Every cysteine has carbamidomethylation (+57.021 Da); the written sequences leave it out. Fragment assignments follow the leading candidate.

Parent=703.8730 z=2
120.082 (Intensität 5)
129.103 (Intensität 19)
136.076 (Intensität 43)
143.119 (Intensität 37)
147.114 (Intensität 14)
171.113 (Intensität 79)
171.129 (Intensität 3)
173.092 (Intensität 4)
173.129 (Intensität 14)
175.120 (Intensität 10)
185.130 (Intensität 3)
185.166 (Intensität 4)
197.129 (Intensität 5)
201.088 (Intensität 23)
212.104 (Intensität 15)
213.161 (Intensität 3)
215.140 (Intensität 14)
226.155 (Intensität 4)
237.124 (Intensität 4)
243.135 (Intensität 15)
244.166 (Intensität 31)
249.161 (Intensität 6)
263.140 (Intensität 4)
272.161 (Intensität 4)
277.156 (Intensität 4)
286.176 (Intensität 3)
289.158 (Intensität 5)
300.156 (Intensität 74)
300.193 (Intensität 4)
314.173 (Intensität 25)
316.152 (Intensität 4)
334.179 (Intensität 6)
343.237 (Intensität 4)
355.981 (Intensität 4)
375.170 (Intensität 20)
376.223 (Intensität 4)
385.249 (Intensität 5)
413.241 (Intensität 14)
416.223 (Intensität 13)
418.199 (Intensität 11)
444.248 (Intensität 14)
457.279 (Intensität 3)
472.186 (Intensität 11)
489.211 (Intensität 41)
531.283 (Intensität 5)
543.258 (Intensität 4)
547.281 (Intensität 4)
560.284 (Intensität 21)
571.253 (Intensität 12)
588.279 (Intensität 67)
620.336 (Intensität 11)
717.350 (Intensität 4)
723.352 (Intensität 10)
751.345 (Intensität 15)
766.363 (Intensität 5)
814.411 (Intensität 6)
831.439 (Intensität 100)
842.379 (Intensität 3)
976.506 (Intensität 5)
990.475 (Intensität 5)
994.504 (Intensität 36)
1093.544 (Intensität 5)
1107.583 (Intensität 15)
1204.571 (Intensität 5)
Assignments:
147.11  y1
244.17  y2
343.24  y3
457.28  y4
620.34  y5
831.44  y7
416.22  y7^2
994.50  y8
1107.58  y9
171.11  b2
300.16  b3
413.24  b4
129.10  y1-H2O
226.16  y2-H2O
814.41  y7-NH3
143.12  a2
272.16  a3
385.25  a4
173.09  int(AE-CO)
197.13  int(VP)
201.09  int(AE)
212.10  int(PN)
215.14  int(EL-CO)
243.14  int(EL)
249.16  int(LY-CO)
277.16  int(LY)
314.17  int(AEL)
375.17  int(YPN)
489.21  int(PNYN)
588.28  int(PNYNV)
136.08  Imm-Y
Potential peptides:
  VAELYPNYNVPK (prob. 0.99)
PTMs: none
Elemental formula: C66H99N15O19
Monoisotopic mass: 1405.7242 Da
Mass error: +5.2 ppm
Precursor neutral mass: 1405.731 Da
Stretches of unproven order: V1-A2, P6-N7

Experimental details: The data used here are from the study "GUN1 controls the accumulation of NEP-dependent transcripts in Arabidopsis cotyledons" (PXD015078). The sample was prepared from Arabidopsis thaliana. Sample details: strain: Col-0; genotype: wild type; material: seedlings (cotyledons); treatment: none (no lincomycin); time: 6 days after sowing; extract: soluble protein fraction. Peptides were generated by digestion with trypsin. Acquisition instrument: Q Exactive.